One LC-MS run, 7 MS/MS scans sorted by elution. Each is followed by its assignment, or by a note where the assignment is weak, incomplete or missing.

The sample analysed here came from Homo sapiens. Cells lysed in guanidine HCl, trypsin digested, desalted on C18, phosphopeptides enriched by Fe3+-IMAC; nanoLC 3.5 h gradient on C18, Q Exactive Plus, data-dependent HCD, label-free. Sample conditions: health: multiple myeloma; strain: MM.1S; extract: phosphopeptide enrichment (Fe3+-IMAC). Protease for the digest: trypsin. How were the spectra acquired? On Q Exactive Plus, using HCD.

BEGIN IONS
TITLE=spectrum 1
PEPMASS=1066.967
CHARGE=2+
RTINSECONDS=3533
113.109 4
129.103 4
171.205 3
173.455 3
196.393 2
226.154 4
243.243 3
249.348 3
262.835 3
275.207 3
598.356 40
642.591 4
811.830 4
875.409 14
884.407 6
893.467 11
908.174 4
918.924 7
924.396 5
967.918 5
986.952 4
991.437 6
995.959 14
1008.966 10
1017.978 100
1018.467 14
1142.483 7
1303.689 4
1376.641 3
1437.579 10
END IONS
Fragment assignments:
y2+: 275.207
y5+: 598.356
y8+: 991.437
y13++: 811.830
y15++: 924.396
y16++: 967.918
b8+: 884.407
b10+: 1142.483
y1-H2O+: 129.103
y8-H3PO4+: 893.467
y15-H3PO4++: 875.409
y16-H3PO4++: 918.924
b13-H3PO4+: 1437.579
precursor-H3PO4++: 1017.978
int(PK): 226.154
Suggested sequence: TPSPKEEDEEPES(+79.97)PPEKK - good, 90%
Calculated mass: 2131.9198 Da
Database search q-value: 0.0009
Source protein: Nuclear ubiquitous casein and cyclin-dependent kinase substrate 1 (NUCKS1, Q9H1E3)
Species: Homo sapiens

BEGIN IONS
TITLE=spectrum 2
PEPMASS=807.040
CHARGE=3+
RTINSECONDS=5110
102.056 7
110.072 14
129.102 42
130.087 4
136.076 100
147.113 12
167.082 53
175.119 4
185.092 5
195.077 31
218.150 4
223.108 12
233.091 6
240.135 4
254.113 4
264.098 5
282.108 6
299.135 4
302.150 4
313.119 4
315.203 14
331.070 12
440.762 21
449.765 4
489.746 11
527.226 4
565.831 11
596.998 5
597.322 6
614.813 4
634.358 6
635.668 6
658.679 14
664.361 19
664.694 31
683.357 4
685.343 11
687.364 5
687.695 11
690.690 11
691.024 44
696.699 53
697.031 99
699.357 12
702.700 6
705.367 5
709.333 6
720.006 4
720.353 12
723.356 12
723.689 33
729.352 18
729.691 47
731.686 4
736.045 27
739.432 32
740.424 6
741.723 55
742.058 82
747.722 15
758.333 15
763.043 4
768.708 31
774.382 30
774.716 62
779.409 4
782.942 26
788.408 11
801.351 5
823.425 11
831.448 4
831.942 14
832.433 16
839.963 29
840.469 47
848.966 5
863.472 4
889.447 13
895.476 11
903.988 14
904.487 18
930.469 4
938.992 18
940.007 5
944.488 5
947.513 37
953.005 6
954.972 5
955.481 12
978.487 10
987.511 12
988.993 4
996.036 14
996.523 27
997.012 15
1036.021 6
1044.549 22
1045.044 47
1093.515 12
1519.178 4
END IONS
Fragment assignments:
y1+: 147.113
y2+: 218.150
y3+: 315.203
y8+: 978.487
y8++: 489.746
y10++: 614.813
y11++: 683.357
y13++: 788.408
y14++: 831.942
y18++: 1045.044
b2+: 331.070
y1-H2O+: 129.102
y1-NH3+: 130.087
y8-H3PO4++: 440.762
y10-H3PO4++: 565.831
y11-H3PO4++: 634.358
y13-H3PO4++: 739.432
y13-H2O++: 779.409
y14-H3PO4++: 782.942
y14-NH3++: 823.425
y15-H3PO4++: 839.963
y16-H3PO4++: 903.988
y16-NH3++: 944.488
y17-H3PO4++: 947.513
y17-H2O++: 987.511
y18-H3PO4++: 996.036
y18-H2O++: 1036.021
b2-H3PO4+: 233.091
b10-H3PO4+: 1093.515
precursor-H3PO4+++: 774.382
precursor-NH3+++: 801.351
int(NSP): 299.135
immonium H: 110.072
immonium Y: 136.076
precursor-H3PO4+++ isotope: 774.716
y15-H3PO4++ isotope: 840.469
y16-H3PO4++ isotope: 904.487
Suggested sequence: YS(+79.97)PSQNSPIHHIPSRRS(+79.97)PAK - fair, 75%; or YS(+79.97)PSQNSPIHHIPS(+79.97)RRSPAK - speculative, 20%
Source protein: Bcl-2-associated transcription factor 1 (BCLAF1, Q9NYF8)
Species: Homo sapiens

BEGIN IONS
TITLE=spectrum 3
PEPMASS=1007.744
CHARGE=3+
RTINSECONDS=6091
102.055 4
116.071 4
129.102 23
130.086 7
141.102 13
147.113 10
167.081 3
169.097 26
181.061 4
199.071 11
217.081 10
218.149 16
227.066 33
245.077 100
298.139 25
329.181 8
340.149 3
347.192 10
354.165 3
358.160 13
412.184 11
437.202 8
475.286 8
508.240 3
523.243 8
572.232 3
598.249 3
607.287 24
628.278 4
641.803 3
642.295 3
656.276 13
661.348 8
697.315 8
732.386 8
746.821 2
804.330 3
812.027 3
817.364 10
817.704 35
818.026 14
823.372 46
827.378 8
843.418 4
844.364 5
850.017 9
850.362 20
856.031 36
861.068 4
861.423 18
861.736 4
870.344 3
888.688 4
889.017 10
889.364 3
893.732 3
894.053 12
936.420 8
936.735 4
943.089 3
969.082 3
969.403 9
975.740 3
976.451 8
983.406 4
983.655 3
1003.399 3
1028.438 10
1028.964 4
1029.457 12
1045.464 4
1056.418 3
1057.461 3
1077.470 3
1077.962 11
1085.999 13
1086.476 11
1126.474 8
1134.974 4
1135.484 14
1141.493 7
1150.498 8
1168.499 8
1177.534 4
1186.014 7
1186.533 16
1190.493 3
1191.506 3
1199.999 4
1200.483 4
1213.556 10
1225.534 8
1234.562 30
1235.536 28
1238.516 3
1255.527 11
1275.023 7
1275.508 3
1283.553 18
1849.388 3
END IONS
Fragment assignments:
y1+: 147.113
y2+: 218.149
y3+: 347.192
y4+: 475.286
y6+: 661.348
y7+: 732.386
y8+: 861.423
y9+: 976.451
y10++: 572.232
y12++: 656.276
y24+++: 888.688
b2+: 245.077
b3+: 358.160
y1-H2O+: 129.102
y1-NH3+: 130.086
y3-H2O+: 329.181
y8-H2O+: 843.418
y10-H3PO4+: 1045.464
y10-H3PO4++: 523.243
y12-H3PO4+: 1213.556
y12-H3PO4++: 607.287
y16-H3PO4++: 870.344
y20-H3PO4++: 1077.962
y21-H3PO4++: 1134.974
y24-H3PO4++: 1283.553
b2-H2O+: 227.066
b3-H2O+: 340.149
b4-H2O+: 437.202
b5-H2O+: 508.240
a1+: 102.055
a2+: 217.081
int(PAE): 298.139
int(PAEN): 412.184
int(PAENGE): 598.249
y24+++ isotope: 889.017
Suggested sequence: EDLPAENGETKTEES(+79.97)PAS(+79.97)DEAGEKEAK - good, 90%; or EDLPAENGETKT(+79.97)EESPAS(+79.97)DEAGEKEAK - speculative, 5%
Calculated mass: 3020.2061 Da
Source protein: Non-histone chromosomal protein HMG-14 (HMGN1, P05114)
Species: Homo sapiens

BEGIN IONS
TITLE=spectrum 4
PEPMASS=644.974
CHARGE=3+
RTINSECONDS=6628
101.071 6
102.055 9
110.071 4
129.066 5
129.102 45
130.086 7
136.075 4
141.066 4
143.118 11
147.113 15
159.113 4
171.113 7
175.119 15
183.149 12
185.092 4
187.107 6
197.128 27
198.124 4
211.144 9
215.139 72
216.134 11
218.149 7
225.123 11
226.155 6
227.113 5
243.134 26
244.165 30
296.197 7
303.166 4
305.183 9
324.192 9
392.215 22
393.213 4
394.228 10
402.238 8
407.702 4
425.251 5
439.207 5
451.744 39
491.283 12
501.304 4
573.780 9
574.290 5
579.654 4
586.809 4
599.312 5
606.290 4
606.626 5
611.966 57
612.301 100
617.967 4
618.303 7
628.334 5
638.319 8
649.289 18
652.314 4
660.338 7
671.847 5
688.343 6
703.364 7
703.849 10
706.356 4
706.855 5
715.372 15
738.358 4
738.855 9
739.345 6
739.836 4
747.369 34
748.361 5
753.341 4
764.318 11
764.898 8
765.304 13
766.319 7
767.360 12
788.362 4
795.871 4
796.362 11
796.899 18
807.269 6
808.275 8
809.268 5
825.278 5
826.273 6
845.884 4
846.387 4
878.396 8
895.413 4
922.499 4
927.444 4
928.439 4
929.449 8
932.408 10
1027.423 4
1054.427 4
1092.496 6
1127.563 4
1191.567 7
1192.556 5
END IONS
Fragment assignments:
y1+: 147.113
y2+: 218.149
y3+: 305.183
y4+: 392.215
y5+: 491.283
y6+: 638.319
y7+: 767.360
y8+: 895.413
y15++: 796.362
y16++: 845.884
b2+: 243.134
y1-H2O+: 129.102
y1-NH3+: 130.086
y7-CH4SO+: 703.364
y8-NH3+: 878.396
y8-H2O++: 439.207
y11-H3PO4+: 1092.496
y12-H3PO4+: 1191.567
y13-H3PO4++: 660.338
y14-H3PO4++: 703.849
y15-H3PO4++: 747.369
y16-H3PO4++: 796.899
b2-H2O+: 225.123
b3-H2O+: 324.192
b12-H3PO4++: 599.312
a1+: 102.055
a2+: 215.139
int(GA): 129.066
int(VS-CO): 159.113
int(VS): 187.107
int(SK-H2O): 198.124
int(SK): 216.134
int(SSK): 303.166
int(VSSK): 402.238
immonium Q: 101.071
y16++ isotope: 846.387
Suggested sequence: ELVSSKVS(+79.97)GAQEM(+15.99)VSSAK - firm, 98%
Calculated mass: 1931.8911 Da
Source protein: Perilipin-3 (PLIN3, O60664)
Species: Homo sapiens

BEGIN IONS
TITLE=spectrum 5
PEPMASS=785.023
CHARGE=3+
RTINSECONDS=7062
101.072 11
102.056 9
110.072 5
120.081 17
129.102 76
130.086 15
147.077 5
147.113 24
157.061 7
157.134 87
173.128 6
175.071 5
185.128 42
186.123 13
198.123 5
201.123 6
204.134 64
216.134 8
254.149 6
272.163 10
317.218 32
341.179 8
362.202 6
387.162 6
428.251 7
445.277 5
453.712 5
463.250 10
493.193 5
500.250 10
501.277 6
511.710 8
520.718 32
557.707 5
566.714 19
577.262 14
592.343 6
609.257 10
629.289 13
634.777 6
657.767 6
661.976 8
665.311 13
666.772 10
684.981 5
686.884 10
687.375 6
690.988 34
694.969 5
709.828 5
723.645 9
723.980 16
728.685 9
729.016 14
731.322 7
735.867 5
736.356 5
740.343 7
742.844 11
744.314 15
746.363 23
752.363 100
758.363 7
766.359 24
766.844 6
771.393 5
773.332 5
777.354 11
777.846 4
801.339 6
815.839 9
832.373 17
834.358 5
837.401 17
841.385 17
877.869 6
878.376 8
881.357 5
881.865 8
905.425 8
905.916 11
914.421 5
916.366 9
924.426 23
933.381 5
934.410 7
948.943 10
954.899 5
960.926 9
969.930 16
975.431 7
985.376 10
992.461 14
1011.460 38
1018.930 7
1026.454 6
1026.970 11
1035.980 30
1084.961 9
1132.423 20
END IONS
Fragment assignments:
y1+: 147.113
y2+: 204.134
y3+: 317.218
y4+: 445.277
y5+: 592.343
y6++: 362.202
y13++: 742.844
y19++: 1084.961
y19+++: 723.645
b2+: 185.128
b3+: 272.163
b15++: 815.839
b16++: 881.357
b17++: 954.899
b18++: 1018.930
y1-H2O+: 129.102
y1-NH3+: 130.086
y2-H2O+: 186.123
y4-NH3+: 428.251
y14-H3PO4++: 777.354
y15-H3PO4++: 841.385
y15-NH3++: 881.865
y16-H3PO4++: 905.425
y17-H3PO4++: 948.943
y18-H3PO4++: 992.461
y19-H3PO4++: 1035.980
b3-H2O+: 254.149
b4-H2O+: 341.179
b8-H3PO4+: 771.393
b12-H2O++: 634.777
b14-H3PO4++: 709.828
b15-H3PO4++: 766.844
b16-H3PO4++: 832.373
b17-H3PO4++: 905.916
b18-H3PO4++: 969.930
a2+: 157.134
precursor-H3PO4+++: 752.363
int(SS-CO): 147.077
int(SS-H2O): 157.061
int(LS-CO): 173.128
int(SS): 175.071
int(SK-H2O): 198.123
int(LS): 201.123
int(SK): 216.134
int(RDD): 387.162
immonium Q: 101.072
immonium F: 120.081
y19+++ isotope: 723.980
Suggested sequence: ALSSSKQS(+79.97)SSSRDDNMFQIGK - good, 85%; or ALSSSKQSS(+79.97)SSRDDNMFQIGK - speculative, 5%
Calculated mass: 2352.0417 Da
Source protein: Activated RNA polymerase II transcriptional coactivator p15 (SUB1, P53999)
Species: Homo sapiens

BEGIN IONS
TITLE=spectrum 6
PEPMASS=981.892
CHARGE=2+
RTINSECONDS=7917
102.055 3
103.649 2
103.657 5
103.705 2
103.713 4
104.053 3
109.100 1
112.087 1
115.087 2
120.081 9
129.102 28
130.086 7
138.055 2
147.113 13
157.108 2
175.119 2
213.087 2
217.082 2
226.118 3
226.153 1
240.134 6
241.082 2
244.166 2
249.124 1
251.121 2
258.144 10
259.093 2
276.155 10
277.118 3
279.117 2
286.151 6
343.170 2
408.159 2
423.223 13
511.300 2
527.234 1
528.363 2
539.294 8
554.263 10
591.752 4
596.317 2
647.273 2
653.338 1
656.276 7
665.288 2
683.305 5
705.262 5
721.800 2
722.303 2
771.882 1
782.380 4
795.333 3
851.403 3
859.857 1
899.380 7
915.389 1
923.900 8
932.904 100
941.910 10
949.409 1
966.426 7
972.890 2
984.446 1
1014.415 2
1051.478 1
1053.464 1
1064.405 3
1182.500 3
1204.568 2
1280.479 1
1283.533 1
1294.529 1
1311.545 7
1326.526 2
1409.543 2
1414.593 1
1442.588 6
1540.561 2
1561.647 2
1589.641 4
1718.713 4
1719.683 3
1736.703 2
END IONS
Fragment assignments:
y1+: 147.113
y2+: 276.155
y3+: 423.223
y4+: 554.263
y5+: 683.305
y7+: 899.380
y8+: 1014.415
b2+: 286.151
b3+: 343.170
b5+: 539.294
b6+: 596.317
b7+: 653.338
b8+: 782.380
b10+: 1064.405
b12+: 1280.479
b13++: 705.262
b14+: 1540.561
y1-H2O+: 129.102
y1-NH3+: 130.086
y2-H2O+: 258.144
y12-H3PO4+: 1326.526
b9-H3PO4+: 851.403
b10-H3PO4+: 966.426
b11-H3PO4+: 1053.464
b11-H3PO4++: 527.234
b12-H3PO4+: 1182.500
b12-H3PO4++: 591.752
b13-H3PO4+: 1311.545
b13-H3PO4++: 656.276
b14-H3PO4+: 1442.588
b14-H3PO4++: 721.800
b15-H3PO4+: 1589.641
b16-H3PO4++: 859.857
a5+: 511.300
precursor-H3PO4++: 932.904
precursor-H2O++: 972.890
int(SE): 217.082
int(EE-H2O): 241.082
int(FE-CO): 249.124
int(MF-CO): 251.121
int(EE): 259.093
int(FE): 277.118
int(MF): 279.117
int(EMF): 408.159
immonium E: 102.055
immonium M: 104.053
immonium R-NH3: 112.087
immonium F: 120.081
b14-H3PO4++ isotope: 722.303
Suggested sequence: REGPVGGES(+79.97)DSEEMFEK - firm, 99%
Calculated mass: 1961.7714 Da
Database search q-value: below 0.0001
Source protein: Microtubule cross-linking factor 1 (MTCL1, Q9Y4B5)
Species: Homo sapiens

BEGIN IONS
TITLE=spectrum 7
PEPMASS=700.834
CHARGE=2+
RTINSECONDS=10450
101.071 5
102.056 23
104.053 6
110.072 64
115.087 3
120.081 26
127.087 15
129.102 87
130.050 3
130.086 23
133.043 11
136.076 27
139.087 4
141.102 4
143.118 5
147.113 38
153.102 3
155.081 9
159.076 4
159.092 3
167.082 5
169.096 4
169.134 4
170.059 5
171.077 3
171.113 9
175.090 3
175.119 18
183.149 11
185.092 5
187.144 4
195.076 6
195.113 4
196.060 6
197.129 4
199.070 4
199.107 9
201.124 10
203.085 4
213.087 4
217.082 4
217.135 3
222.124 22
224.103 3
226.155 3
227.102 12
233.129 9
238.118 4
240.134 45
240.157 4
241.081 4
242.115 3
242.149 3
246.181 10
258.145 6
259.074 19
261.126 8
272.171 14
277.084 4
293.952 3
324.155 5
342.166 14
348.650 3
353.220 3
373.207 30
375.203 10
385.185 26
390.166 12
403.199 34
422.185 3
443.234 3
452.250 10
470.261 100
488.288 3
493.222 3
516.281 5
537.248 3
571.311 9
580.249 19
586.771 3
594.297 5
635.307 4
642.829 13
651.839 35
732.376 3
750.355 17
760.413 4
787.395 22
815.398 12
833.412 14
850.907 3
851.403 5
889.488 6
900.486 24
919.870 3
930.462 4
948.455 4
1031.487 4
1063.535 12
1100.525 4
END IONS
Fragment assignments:
y1+: 147.113
y3+: 373.207
y4+: 470.261
y5+: 571.311
b2+: 240.134
b3+: 403.199
b4+: 516.281
y1-H2O+: 129.102
y1-NH3+: 130.086
y2-H2O+: 258.145
y4-H2O+: 452.250
y7-H3PO4+: 787.395
y8-H3PO4+: 900.486
b2-H2O+: 222.124
b3-H2O+: 385.185
b6-H3PO4+: 732.376
b7-H3PO4+: 833.412
a3+: 375.203
a4+: 488.288
precursor-H3PO4++: 651.839
int(TP-CO): 171.113
int(PP): 195.113
int(TP): 199.107
int(PE): 227.102
int(PPE): 324.155
immonium Q: 101.071
immonium E: 102.056
immonium F: 120.081
immonium Y: 136.076
Suggested sequence: (-17.03)-QKYLS(+79.97)FTPPEK - fair, 80%; or (-17.03)-QKYLSFT(+79.97)PPEK - speculative, 5%
Source protein: Serine/threonine-protein kinase PAK 2 (PAK2, Q13177)
Species: Homo sapiens